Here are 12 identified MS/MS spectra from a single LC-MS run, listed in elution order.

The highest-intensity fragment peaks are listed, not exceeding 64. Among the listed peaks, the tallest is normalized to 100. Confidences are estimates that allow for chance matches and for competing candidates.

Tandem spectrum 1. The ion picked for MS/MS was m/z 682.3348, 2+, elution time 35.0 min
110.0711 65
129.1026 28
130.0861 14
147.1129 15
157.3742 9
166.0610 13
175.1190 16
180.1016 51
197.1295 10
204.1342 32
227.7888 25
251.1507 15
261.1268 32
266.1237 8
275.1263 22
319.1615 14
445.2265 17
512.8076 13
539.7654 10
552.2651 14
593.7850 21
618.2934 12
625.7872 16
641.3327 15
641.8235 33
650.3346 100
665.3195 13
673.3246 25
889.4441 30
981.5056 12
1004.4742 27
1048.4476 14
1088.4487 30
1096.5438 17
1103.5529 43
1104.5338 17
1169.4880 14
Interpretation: LM(ox)VDGDRNKDGK - 0.99
Mods: oxidation on M2; Molecular formula: C54H94N18O21S; Species: Mus musculus
Matched peaks: 129.1026 y(1)-18; 130.0861 y(1)-17; 147.1129 y(1); 197.1295 b(2)-64; 204.1342 y(2); 261.1268 b(2); 319.1615 y(3); 445.2265 y(8)^2+; 625.7872 y(11)^2+; 650.3346 precursor-64^2+; 673.3246 precursor-18^2+; 889.4441 y(8); 981.5056 b(9)-64; 1004.4742 y(9); 1096.5438 b(10)-64; 1103.5529 y(10)

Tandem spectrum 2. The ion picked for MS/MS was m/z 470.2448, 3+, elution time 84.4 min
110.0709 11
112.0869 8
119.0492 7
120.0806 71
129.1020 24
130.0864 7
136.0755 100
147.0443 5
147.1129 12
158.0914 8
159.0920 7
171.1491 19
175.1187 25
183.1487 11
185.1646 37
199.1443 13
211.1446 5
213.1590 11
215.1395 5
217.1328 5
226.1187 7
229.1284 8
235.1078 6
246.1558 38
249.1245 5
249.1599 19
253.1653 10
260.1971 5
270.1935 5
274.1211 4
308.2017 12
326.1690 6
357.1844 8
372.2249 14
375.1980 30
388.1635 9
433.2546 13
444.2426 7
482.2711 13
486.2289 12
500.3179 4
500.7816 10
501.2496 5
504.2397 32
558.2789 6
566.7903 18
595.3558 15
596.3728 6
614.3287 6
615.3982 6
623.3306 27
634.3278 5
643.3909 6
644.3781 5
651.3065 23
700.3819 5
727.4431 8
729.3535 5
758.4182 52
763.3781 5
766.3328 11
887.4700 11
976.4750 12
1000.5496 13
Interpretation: YLRPLDFEEAR - 0.99
Mods: none; Molecular formula: C64H97N17O19; Species: Mus musculus
Matched peaks: 112.0869 imm R-17; 120.0806 imm F; 136.0755 imm Y; 158.0914 y(1)-17; 175.1187 y(1); 183.1487 internal-PL-28; 211.1446 internal-PL; 217.1328 b(3)^2+; 229.1284 y(2)-17; 246.1558 y(2); 249.1599 a(2); 270.1935 internal-LR; 326.1690 internal-PLD; 357.1844 y(3)-18; 375.1980 y(3); 433.2546 b(3); 444.2426 b(7)-18^2+; 482.2711 internal-RPLD; 486.2289 y(4)-18; 504.2397 y(4); 558.2789 y(9)-17^2+; 566.7903 y(9)^2+; 614.3287 y(10)-18^2+; 615.3982 a(5); 623.3306 y(10)^2+; 643.3909 b(5); 651.3065 y(5); 758.4182 b(6); 766.3328 y(6); 887.4700 b(7)-18; 976.4750 y(8)

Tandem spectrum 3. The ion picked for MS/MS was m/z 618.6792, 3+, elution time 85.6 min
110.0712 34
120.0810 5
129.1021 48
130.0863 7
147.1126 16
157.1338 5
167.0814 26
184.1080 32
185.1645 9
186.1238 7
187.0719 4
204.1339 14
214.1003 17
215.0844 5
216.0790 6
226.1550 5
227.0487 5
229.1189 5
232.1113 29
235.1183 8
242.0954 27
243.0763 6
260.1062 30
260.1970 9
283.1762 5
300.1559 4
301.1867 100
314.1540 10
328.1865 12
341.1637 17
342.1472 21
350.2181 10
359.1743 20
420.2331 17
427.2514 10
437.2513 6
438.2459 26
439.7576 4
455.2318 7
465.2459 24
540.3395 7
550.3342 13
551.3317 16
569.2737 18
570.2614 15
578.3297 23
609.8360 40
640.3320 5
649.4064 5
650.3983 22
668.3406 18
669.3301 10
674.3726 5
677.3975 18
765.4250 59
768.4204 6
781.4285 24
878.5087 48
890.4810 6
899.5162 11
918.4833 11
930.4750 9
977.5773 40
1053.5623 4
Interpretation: IKGEVDVDVPKLEGDLK - 0.90
Mods: none; Molecular formula: C82H140N20O28; Species: Mus musculus
Matched peaks: 129.1021 y(1)-18; 130.0863 y(1)-17; 147.1126 y(1); 260.1970 y(2); 674.3726 y(6); 899.5162 y(8)
Probable second peptide in the scan: QMVIDVLHPGK [z=2] - 204.1339 y(2); 260.1062 b(2); 301.1867 y(3); 359.1743 b(3); 438.2459 y(4); 551.3317 y(5); 650.3983 y(6); 765.4250 y(7); 878.5087 y(8); 977.5773 y(9)

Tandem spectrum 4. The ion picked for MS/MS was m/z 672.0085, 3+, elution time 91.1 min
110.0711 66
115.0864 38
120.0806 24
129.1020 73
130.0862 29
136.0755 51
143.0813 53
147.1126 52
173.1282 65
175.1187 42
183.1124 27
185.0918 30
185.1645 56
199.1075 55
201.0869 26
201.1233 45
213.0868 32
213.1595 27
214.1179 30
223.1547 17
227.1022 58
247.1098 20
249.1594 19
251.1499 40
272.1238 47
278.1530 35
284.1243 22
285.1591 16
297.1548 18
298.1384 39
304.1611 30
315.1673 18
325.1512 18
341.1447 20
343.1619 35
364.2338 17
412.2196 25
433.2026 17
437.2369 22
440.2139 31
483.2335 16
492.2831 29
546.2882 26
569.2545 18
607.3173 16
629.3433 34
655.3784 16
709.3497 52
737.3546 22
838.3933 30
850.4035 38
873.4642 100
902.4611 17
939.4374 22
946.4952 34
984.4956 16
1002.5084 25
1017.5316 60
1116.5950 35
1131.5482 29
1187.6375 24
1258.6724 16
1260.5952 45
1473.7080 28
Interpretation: AAEAAEAAAAAVAAGSGKLEER - 0.99
Mods: none; Molecular formula: C83H140N26O32; Species: Mus musculus
Matched peaks: 115.0864 a(2); 143.0813 b(2); 175.1187 y(1); 214.1179 internal-AAA; 272.1238 b(3); 304.1611 y(2); 315.1673 a(4); 325.1512 b(4)-18; 343.1619 b(4); 433.2026 y(3); 546.2882 y(4); 946.4952 y(9); 1017.5316 y(10); 1116.5950 y(11); 1187.6375 y(12); 1258.6724 y(13)

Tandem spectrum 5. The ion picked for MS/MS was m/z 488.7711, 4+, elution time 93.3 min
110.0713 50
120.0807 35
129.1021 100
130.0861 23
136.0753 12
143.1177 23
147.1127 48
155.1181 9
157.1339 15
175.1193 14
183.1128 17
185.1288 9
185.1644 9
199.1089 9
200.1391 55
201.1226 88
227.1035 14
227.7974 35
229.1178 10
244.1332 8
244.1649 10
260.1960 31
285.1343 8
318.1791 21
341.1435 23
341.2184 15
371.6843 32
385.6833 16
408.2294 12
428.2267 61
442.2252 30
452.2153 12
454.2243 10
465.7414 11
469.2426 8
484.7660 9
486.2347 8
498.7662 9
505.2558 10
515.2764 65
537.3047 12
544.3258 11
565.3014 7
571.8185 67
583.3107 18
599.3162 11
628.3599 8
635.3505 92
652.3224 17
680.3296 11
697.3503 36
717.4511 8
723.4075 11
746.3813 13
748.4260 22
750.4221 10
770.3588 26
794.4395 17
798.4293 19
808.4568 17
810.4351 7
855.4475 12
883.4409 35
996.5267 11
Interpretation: DLKPENILVDRDFHIK - 0.99
Mods: none; Molecular formula: C88H142N24O26; Species: Mus musculus
Matched peaks: 110.0713 imm H; 120.0807 imm F; 129.1021 y(1)-18; 130.0861 y(1)-17; 147.1127 y(1); 201.1226 a(2); 229.1178 b(2); 260.1960 y(2); 341.1435 internal-PEN; 341.2184 internal-NIL; 408.2294 y(6)^2+; 465.7414 y(7)^2+; 469.2426 internal-KPEN; 515.2764 y(8)^2+; 544.3258 y(4); 565.3014 b(5)-18; 571.8185 y(9)^2+; 583.3107 b(5); 628.3599 y(10)^2+; 680.3296 b(6)-17; 697.3503 b(6); 798.4293 y(13)^2+; 810.4351 b(7)

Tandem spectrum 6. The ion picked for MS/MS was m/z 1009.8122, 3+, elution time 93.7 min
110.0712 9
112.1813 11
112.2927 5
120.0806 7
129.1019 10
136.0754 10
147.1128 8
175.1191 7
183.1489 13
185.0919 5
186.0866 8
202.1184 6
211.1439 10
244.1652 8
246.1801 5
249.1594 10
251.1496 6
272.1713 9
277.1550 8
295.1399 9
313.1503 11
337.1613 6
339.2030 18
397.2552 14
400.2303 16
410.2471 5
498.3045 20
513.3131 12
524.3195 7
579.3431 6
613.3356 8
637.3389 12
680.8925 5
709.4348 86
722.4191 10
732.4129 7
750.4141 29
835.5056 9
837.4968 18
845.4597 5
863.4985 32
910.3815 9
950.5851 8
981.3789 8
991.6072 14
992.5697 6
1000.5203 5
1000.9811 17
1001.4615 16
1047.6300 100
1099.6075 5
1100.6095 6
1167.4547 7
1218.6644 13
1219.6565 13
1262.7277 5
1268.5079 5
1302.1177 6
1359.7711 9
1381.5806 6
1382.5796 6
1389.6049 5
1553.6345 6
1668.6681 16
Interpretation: GQEEEAEHAGETLGDDPSQPLQPVLGAPR - 0.99
Mods: none; Molecular formula: C127H199N37O49; Species: Mus musculus
Matched peaks: 110.0712 imm H; 175.1191 y(1); 183.1489 internal-PL-28; 185.0919 internal-PS; 186.0866 b(2); 211.1439 internal-PL; 272.1713 y(2); 295.1399 internal-PSQ-18; 313.1503 internal-PSQ; 339.2030 internal-QPL; 400.2303 y(4); 513.3131 y(5); 524.3195 y(10)^2+; 709.4348 y(7); 837.4968 y(8); 950.5851 y(9); 981.3789 b(9); 1047.6300 y(10); 1167.4547 b(11); 1262.7277 y(12); 1268.5079 b(12); 1359.7711 y(13); 1381.5806 b(13); 1382.5796 b(13) 13C; 1553.6345 b(15); 1668.6681 b(16)

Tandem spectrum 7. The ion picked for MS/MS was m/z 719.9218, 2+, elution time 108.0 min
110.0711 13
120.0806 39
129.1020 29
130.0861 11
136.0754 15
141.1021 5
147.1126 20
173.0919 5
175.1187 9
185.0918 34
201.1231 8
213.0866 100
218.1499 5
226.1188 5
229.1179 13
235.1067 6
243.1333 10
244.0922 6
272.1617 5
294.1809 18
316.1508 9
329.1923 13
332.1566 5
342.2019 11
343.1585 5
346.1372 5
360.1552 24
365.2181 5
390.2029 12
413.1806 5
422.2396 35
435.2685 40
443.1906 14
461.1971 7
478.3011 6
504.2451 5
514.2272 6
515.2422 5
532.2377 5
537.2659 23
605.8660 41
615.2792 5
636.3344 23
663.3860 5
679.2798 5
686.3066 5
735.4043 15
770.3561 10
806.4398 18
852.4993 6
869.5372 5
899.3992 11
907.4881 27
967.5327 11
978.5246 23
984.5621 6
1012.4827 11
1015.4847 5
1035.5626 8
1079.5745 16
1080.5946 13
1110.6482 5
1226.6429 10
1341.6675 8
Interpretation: IDILDSALLRPGR - 0.99
Mods: none; Molecular formula: C63H111N19O19; Species: Mus musculus
Matched peaks: 175.1187 y(1); 201.1231 a(2); 229.1179 b(2); 272.1617 internal-SAL; 329.1923 y(3); 342.2019 b(3); 435.2685 y(8)^2+; 605.8660 y(11)^2+; 663.3860 y(12)^2+; 852.4993 y(8)-17; 869.5372 y(8); 967.5327 y(9)-17; 984.5621 y(9); 1110.6482 b(10)
Probable second peptide in the scan: SDLLLEGFNNYR [z=2] - 316.1508 b(3); 770.3561 y(6); 899.3992 y(7); 1012.4827 y(8)

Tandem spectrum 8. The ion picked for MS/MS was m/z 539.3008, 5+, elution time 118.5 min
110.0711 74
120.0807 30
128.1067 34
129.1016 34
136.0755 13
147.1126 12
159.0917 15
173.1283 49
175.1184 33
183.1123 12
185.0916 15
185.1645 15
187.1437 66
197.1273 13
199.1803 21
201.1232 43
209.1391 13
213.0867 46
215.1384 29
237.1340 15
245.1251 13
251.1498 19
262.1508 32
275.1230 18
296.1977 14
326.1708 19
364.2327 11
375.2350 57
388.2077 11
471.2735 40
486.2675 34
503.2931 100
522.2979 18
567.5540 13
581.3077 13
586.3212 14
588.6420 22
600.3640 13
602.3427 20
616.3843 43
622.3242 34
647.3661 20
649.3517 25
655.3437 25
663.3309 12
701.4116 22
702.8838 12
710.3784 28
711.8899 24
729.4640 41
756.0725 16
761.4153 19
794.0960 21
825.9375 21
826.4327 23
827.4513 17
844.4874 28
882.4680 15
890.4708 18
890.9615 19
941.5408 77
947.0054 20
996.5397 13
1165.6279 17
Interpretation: VTLLHHVLEEVEKSHPDLLQLSR - 0.99
Mods: none; Molecular formula: C120H198N34O36; Species: Mus musculus
Matched peaks: 110.0711 imm H; 173.1283 a(2); 175.1184 y(1); 183.1123 b(2)-18; 185.0916 internal-PD-28; 187.1437 internal-TL-28; 197.1273 internal-TL-18; 201.1232 b(2); 209.1391 internal-HV-28; 213.0867 internal-PD; 215.1384 internal-TL; 237.1340 internal-HV; 245.1251 y(2)-17; 251.1498 internal-LH; 262.1508 y(2); 275.1230 internal-HH; 296.1977 b(3)-18; 326.1708 internal-PDL; 364.2327 internal-LLH; 375.2350 y(3); 388.2077 internal-LHH; 471.2735 y(8)^2+; 486.2675 y(4)-17; 503.2931 y(4); 586.3212 b(10)^2+; 616.3843 y(5); 647.3661 y(11)^2+; 655.3437 b(17)^3+; 701.4116 b(6); 702.8838 y(12)-18^2+; 710.3784 y(18)^3+; 711.8899 y(12)^2+; 729.4640 y(6); 756.0725 y(19)^3+; 761.4153 y(13)^2+; 825.9375 y(14)^2+; 826.4327 y(14)^2+ 13C; 827.4513 y(7)-17; 844.4874 y(7); 890.4708 y(15)^2+; 941.5408 y(8); 947.0054 y(16)^2+; 996.5397 y(17)^2+; 1165.6279 y(10)

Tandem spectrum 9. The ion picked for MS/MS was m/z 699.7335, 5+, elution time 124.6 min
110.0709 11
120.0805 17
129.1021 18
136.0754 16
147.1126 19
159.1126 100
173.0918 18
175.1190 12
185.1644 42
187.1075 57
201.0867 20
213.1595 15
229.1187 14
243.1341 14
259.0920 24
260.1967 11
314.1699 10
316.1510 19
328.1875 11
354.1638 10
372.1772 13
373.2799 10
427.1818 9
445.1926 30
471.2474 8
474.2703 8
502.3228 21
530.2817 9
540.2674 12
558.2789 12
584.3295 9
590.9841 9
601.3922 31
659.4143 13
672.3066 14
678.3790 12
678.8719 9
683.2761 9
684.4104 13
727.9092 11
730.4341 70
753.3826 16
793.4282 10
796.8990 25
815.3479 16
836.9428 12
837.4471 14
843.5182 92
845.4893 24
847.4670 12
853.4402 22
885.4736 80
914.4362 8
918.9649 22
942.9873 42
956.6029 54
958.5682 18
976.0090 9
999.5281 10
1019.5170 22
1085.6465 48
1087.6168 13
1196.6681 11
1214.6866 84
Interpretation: AEGSDVANAVLDGADC(cam)IMLSGETAKGDYPLEAVR - 0.90
Mods: carbamidomethylation on C16; Molecular formula: C146H236N40O55S2; Species: Mus musculus
Matched peaks: 136.0754 imm Y; 173.0918 a(2); 175.1190 y(1); 201.0867 b(2); 474.2703 y(4); 684.4104 y(6); 753.3826 y(14)^2+; 796.8990 y(15)^2+; 815.3479 b(9); 847.4670 y(7); 853.4402 y(16)^2+; 918.9649 y(17)^2+; 1019.5170 y(9)

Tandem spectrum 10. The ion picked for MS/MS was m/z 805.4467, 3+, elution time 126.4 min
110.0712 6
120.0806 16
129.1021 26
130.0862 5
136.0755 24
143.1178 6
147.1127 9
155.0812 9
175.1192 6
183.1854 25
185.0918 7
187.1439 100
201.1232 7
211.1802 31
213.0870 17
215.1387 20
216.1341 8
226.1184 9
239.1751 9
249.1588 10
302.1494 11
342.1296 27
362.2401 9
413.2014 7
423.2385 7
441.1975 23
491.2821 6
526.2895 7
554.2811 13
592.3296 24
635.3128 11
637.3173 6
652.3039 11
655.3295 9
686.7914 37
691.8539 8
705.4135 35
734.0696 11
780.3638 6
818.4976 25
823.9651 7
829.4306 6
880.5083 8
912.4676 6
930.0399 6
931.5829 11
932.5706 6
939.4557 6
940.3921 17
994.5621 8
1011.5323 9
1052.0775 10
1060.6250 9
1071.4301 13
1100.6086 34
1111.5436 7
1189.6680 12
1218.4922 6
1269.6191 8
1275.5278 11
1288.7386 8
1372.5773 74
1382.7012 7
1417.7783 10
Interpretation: TLPDEVLTKEVEELILTESKK - 0.99
Mods: none; Molecular formula: C107H184N24O38; Species: Mus musculus
Matched peaks: 129.1021 y(1)-18; 130.0862 y(1)-17; 147.1127 y(1); 187.1439 a(2); 215.1387 b(2); 342.1296 internal-PDE; 362.2401 y(3); 441.1975 internal-PDEV; 491.2821 y(4); 554.2811 internal-PDEVL; 592.3296 y(5); 637.3173 b(6)-18; 655.3295 b(6); 705.4135 y(6); 734.0696 y(19)^3+; 818.4976 y(7); 823.9651 y(14)^2+; 880.5083 y(15)^2+; 930.0399 y(16)^2+; 931.5829 y(8); 994.5621 y(17)^2+; 1052.0775 y(18)^2+; 1060.6250 y(9); 1100.6086 y(19)^2+; 1189.6680 y(10); 1288.7386 y(11); 1417.7783 y(12)

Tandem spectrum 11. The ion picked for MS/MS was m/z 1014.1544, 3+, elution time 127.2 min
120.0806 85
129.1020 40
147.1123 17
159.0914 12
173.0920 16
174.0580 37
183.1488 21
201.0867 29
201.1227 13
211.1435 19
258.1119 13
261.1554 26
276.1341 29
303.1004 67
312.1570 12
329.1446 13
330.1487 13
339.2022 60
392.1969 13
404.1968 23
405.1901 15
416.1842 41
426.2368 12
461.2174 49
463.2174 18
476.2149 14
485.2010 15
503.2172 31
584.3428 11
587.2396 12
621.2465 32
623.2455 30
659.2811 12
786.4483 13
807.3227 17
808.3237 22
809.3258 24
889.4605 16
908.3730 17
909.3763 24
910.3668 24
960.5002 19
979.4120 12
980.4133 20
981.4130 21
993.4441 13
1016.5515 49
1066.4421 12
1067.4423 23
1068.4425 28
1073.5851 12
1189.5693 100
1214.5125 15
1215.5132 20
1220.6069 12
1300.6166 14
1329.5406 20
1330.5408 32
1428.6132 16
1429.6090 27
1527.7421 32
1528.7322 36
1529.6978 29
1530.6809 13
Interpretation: EAFQEALAAAGDKLVVVDFSATWC(cam)GPC(cam)K - 0.90
Mods: carbamidomethylation on C24 and carbamidomethylation on C27; Molecular formula: C135H206N34O42S2; Species: Mus musculus
Matched peaks: 120.0806 imm F; 129.1020 y(1)-18; 147.1123 y(1); 159.0914 imm W; 173.0920 a(2); 201.0867 b(2); 329.1446 internal-QEA; 404.1968 y(3); 461.2174 y(4); 476.2149 b(4); 587.2396 b(5)-18; 621.2465 y(5); 807.3227 y(6); 908.3730 y(7); 979.4120 y(8); 1066.4421 y(9)

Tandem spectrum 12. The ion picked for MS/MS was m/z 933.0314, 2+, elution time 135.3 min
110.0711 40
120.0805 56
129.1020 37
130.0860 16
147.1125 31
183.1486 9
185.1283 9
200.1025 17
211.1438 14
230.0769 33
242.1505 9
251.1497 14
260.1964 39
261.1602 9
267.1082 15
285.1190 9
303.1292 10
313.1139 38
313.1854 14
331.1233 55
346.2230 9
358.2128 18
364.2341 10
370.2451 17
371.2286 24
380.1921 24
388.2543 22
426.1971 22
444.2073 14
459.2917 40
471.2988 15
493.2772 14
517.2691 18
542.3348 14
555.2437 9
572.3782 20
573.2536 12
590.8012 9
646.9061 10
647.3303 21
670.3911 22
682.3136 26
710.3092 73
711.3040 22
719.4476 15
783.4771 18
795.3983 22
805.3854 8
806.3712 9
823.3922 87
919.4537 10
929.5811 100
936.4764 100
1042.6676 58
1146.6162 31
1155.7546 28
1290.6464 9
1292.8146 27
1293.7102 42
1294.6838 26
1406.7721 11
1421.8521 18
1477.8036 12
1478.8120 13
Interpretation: DNTIEHLLPLFLAQLK - 0.99
Mods: none; Molecular formula: C87H141N21O24; Species: Mus musculus
Matched peaks: 110.0711 imm H; 120.0805 imm F; 129.1020 y(1)-18; 130.0860 y(1)-17; 147.1125 y(1); 183.1486 internal-LP-28; 185.1283 internal-LA; 200.1025 internal-AQ; 211.1438 internal-LP; 230.0769 b(2); 242.1505 internal-QL; 251.1497 internal-HL; 260.1964 y(2); 261.1602 internal-LF; 267.1082 internal-EH; 303.1292 a(3); 313.1139 b(3)-18; 313.1854 internal-LAQ; 331.1233 b(3); 358.2128 internal-PLF; 364.2341 internal-HLL; 370.2451 y(3)-18; 371.2286 y(3)-17; 380.1921 internal-IEH; 388.2543 y(3); 426.1971 b(4)-18; 444.2073 b(4); 459.2917 y(4); 471.2988 internal-LPLF; 493.2772 internal-IEHL; 517.2691 b(9)^2+; 542.3348 internal-PLFLA; 555.2437 b(5)-18; 572.3782 y(5); 573.2536 b(5); 646.9061 y(11)^2+; 670.3911 internal-PLFLAQ; 682.3136 a(6); 710.3092 b(6); 719.4476 y(6); 795.3983 a(7); 805.3854 b(7)-18; 806.3712 b(7)-17; 823.3922 b(7); 919.4537 b(8)-17; 929.5811 y(8); 936.4764 b(8); 1042.6676 y(9); 1146.6162 b(10); 1155.7546 y(10); 1292.8146 y(11); 1406.7721 b(12); 1421.8521 y(12); 1477.8036 b(13); 1478.8120 b(13) 13C

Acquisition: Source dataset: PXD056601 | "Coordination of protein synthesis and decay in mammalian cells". Taxonomy: Mus musculus. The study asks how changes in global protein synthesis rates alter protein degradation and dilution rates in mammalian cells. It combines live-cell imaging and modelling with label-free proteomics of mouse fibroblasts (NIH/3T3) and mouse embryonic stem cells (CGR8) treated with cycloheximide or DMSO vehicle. The digesting enzyme was trypsin. Acquisition: HCD on Orbitrap Exploris 480.